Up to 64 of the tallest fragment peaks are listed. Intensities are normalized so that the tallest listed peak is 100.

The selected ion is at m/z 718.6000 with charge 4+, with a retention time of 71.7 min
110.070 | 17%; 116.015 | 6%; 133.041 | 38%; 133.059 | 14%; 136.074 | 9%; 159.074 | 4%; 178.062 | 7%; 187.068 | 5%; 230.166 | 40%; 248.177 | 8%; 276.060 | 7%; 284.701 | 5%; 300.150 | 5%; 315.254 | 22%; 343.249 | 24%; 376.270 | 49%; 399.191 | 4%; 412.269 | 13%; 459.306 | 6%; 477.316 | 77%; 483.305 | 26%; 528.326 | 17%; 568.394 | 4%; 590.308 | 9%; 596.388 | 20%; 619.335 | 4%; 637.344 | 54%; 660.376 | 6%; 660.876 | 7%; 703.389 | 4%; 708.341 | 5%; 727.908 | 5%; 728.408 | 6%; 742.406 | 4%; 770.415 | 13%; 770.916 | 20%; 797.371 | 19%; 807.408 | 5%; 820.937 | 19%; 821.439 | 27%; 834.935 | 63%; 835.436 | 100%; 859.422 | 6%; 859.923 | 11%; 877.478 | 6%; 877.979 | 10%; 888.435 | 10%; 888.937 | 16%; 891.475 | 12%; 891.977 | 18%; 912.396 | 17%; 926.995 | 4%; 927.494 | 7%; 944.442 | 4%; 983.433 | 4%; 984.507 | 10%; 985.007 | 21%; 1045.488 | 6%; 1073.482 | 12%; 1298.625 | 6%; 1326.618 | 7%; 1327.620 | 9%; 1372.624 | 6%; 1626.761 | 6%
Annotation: none
Peptide matches: no peptide assigned
Observed mass: 2870.371 Da

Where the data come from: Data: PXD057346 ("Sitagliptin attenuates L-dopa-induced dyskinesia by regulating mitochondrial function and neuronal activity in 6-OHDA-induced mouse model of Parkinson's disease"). The specimen is from Mus musculus. Conditions of this sample: run type: fraction series; material: striatum; mixed conditions: vehicle + L-dopa and sitagliptin + L-dopa; fraction: fraction 05. For digestion, trypsin was used. These are HCD spectra acquired on Orbitrap Exploris 240.